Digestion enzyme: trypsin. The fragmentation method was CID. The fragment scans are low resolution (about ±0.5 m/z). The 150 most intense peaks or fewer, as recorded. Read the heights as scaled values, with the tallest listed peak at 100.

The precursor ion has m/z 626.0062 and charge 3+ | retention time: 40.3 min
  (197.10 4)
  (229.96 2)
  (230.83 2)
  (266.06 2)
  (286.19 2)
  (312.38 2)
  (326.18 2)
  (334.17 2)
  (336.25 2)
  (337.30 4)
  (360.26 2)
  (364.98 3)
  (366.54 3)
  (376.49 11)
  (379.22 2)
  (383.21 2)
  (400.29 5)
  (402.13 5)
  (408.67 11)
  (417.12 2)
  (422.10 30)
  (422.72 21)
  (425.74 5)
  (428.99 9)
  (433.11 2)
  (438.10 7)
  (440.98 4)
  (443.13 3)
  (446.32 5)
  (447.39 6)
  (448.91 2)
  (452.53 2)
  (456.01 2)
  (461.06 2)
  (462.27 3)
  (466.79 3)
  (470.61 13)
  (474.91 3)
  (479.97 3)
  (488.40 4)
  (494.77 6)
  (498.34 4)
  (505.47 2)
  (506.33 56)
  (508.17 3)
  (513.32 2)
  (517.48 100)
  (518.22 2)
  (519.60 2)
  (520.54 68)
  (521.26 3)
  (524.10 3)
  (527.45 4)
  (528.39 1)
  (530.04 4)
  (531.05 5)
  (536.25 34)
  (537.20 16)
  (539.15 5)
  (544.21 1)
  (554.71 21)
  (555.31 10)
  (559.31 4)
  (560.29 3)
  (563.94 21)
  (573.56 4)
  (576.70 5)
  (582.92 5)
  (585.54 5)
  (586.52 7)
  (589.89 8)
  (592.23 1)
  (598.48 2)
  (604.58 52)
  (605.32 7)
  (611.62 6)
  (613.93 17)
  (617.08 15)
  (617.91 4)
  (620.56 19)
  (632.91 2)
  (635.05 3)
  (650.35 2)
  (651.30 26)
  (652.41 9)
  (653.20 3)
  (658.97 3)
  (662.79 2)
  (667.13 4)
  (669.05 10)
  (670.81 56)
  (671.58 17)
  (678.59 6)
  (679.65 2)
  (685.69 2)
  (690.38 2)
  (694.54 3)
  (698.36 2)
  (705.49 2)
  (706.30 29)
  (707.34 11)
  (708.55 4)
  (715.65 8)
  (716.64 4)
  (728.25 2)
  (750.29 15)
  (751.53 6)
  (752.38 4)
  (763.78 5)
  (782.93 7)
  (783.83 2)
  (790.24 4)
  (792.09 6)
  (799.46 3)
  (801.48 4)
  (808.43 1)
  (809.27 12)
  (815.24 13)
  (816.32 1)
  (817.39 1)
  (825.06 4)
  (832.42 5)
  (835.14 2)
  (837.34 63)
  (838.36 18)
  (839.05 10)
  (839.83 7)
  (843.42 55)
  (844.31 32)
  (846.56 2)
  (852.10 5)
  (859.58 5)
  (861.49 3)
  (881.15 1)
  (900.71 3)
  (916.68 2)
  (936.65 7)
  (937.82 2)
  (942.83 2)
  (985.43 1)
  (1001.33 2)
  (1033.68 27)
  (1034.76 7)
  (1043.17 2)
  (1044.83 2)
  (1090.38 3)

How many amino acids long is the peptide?
A total of 12 residues.

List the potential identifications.
(tmt)-SELFHPVSVDC(cam)K(tmt)
Probability correct: 99%
Other candidates: none close

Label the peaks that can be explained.
536.25: y2; 651.30: y3; 750.29: y4; 837.34: y5; 517.48: y7²⁺; 559.31: b3; 706.30: b4; 843.42: b5; 422.10: b5²⁺; 470.61: b6²⁺; 563.94: b8²⁺; 670.81: b10²⁺; 554.71: b8-H2O²⁺; 604.58: b9-H2O²⁺; 520.54: b7²⁺ or y11³⁺; 537.20: y2 13C; 652.41: y3 13C; 707.34: b4 13C; 838.36: y5 13C; 844.31: b5 13C